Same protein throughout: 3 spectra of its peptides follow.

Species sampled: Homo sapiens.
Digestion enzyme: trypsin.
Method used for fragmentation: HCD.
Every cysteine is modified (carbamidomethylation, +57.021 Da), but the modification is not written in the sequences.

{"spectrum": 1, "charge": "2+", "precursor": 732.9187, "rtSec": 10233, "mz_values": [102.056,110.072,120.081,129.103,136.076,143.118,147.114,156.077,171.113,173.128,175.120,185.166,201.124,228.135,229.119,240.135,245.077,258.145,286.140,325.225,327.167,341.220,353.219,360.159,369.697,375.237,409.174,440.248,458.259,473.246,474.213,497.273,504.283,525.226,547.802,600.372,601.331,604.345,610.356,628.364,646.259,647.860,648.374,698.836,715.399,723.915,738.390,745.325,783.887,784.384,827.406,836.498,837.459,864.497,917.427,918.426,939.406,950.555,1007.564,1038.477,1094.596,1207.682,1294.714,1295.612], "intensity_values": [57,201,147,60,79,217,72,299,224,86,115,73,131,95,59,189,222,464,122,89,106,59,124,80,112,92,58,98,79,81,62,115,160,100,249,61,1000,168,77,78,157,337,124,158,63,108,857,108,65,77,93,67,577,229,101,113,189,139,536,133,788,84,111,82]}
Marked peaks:
m/z 175.120: y1
m/z 375.237: y3
m/z 504.283: y4
m/z 601.331: y5
m/z 738.390: y6
m/z 837.459: y7
m/z 1007.564: y9
m/z 1094.596: y10
m/z 547.802: y10++
m/z 1207.682: y11
m/z 604.345: y11++
m/z 1294.714: y12
m/z 647.860: y12++
m/z 171.113: b2
m/z 258.145: b3
m/z 458.259: b5
m/z 628.364: b7
m/z 864.497: b9
m/z 240.135: b3-H2O
m/z 353.219: b4-H2O
m/z 440.248: b5-H2O
m/z 497.273: b6-H2O
m/z 610.356: b7-H2O
m/z 143.118: a2
m/z 600.372: a7
m/z 836.498: a9
m/z 723.915: prec-H2O++
m/z 173.128: LS-CO internal
m/z 201.124: LS internal
m/z 102.056: immonium E
m/z 110.072: immonium H
Likeliest peptide: GLSLSGLVHPELSR
Confidence: 90%
Alternative assignments: none close

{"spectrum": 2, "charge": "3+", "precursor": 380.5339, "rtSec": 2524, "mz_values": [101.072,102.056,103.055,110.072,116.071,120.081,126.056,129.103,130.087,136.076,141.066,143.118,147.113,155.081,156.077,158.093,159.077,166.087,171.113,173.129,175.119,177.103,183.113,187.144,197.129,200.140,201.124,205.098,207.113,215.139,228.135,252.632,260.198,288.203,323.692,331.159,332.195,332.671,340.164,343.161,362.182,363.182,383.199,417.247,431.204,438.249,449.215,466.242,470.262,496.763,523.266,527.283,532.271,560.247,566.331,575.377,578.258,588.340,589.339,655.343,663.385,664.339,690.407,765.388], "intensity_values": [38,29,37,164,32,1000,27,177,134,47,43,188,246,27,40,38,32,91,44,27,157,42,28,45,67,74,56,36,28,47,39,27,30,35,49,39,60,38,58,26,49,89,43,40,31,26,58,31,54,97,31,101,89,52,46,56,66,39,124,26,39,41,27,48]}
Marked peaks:
m/z 147.113: y1
m/z 470.262: y4
m/z 527.283: y5
m/z 664.339: y6
m/z 332.671: y6++
m/z 765.388: y7
m/z 383.199: y7++
m/z 496.763: y10++
m/z 205.098: b2
m/z 129.103: y1-H2O
m/z 130.087: y1-NH3
m/z 177.103: a2
m/z 143.118: GI-CO internal
m/z 155.081: GP internal
m/z 171.113: GI internal
m/z 187.144: IT-CO internal
m/z 197.129: IT-H2O internal
m/z 215.139: IT internal
m/z 228.135: GGI internal
m/z 102.056: immonium E
m/z 110.072: immonium H
m/z 120.081: immonium F
Likeliest peptide: FGGITHGPPEK
Confidence: 99%
Alternative assignments: none close

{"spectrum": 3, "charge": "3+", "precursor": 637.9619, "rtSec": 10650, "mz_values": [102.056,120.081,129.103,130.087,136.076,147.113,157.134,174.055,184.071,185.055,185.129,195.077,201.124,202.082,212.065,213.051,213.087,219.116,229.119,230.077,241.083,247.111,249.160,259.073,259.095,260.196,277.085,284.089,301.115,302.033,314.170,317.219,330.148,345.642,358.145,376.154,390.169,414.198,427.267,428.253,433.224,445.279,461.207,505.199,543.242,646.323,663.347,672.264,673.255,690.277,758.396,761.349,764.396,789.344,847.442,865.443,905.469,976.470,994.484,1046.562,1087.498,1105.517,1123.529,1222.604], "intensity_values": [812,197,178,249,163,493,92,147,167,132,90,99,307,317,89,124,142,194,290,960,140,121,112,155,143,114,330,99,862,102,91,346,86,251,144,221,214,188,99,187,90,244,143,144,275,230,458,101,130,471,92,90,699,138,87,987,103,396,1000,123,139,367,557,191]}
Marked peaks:
m/z 147.113: y1
m/z 260.196: y2
m/z 317.219: y3
m/z 445.279: y4
m/z 663.347: y5
m/z 764.396: y6
m/z 865.443: y7
m/z 433.224: y7++
m/z 994.484: y8
m/z 1123.529: y9
m/z 1222.604: y10
m/z 230.077: b2
m/z 301.115: b3
m/z 414.198: b4
m/z 543.242: b5
m/z 690.277: b6
m/z 789.344: b7
m/z 129.103: y1-H2O
m/z 130.087: y1-NH3
m/z 427.267: y4-H2O
m/z 428.253: y4-NH3
m/z 646.323: y5-NH3
m/z 976.470: y8-H2O
m/z 1105.517: y9-H2O
m/z 212.065: b2-H2O
m/z 213.051: b2-NH3
m/z 284.089: b3-NH3
m/z 672.264: b6-H2O
m/z 673.255: b6-NH3
m/z 202.082: a2
m/z 761.349: a7
m/z 157.134: AL-CO internal
m/z 185.129: AL internal
m/z 201.124: VE-CO internal
m/z 219.116: M[+15.9949]V-CO internal
m/z 229.119: VE internal
m/z 241.083: EE-H2O internal
m/z 247.111: M[+15.9949]V internal
m/z 259.073: EM[+15.9949]-H2O internal
m/z 259.095: EE internal
m/z 277.085: EM[+15.9949] internal
m/z 314.170: ALE internal
m/z 358.145: EM[+15.9949]V-H2O internal
m/z 376.154: EM[+15.9949]V internal
m/z 390.169: LEM[+15.9949] internal
m/z 461.207: ALEM[+15.9949] internal
m/z 505.199: EM[+15.9949]VE internal
m/z 102.056: immonium E
Likeliest peptide: NDALEM[+15.9949]VEETTW[+31.9898]QGLK
Confidence: 90%
Alternative assignments: none close

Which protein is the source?
Very long-chain specific acyl-CoA dehydrogenase, mitochondrial (ACADVL, P49748).

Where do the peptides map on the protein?
NDALEMVEETTWQGLK (122-137), FGGITHGPPEK (288-298), GLSLSGLVHPELSR (518-531).

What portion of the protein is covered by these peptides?
A total of 41 of 655 residues (6%).